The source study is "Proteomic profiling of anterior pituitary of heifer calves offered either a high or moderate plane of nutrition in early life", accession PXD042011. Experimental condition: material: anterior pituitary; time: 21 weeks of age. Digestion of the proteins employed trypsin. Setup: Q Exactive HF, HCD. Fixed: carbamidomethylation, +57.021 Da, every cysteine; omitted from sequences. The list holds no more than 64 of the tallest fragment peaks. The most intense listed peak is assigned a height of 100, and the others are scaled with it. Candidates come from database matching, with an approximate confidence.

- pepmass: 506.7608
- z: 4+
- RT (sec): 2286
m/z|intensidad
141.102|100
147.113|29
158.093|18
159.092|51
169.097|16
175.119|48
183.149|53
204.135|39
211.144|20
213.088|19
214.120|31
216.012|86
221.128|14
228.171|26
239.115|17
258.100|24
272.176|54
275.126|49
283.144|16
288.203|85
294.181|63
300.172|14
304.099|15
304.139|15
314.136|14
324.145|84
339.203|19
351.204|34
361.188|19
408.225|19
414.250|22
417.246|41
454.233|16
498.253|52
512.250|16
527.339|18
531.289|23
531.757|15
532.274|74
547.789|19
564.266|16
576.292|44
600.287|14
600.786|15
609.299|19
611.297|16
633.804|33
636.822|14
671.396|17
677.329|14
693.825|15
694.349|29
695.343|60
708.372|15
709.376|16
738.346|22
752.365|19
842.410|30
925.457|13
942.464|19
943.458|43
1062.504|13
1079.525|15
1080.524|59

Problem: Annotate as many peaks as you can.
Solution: 158.093 [b(2)++] | 159.092 [imm. W] | 175.119 [y(1)] | 414.250 [b(3)] | 498.253 [y(8)++] | 512.250 [y(4)] | 527.339 [b(4)] | 547.789 [y(9)++] | 576.292 [y(10)++] | 633.804 [y(11)++] | 671.396 [b(6)] | 677.329 [y(12)++] | 738.346 [y(6)] | 925.457 [b(17)++]

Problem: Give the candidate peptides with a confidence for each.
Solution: KWVLSGSN[Deamidated]GVTRPEYSSR
Reliability: 98%
Close rivals: nothing close

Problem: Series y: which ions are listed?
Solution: y1, y4, y6, y8, y9, y10, y11 and y12.

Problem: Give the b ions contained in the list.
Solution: b2, b3, b4, b6 and b17.

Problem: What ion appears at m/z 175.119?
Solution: m/z 175.119 is labelled y(1), which refers to the last residue (R), charge 1+.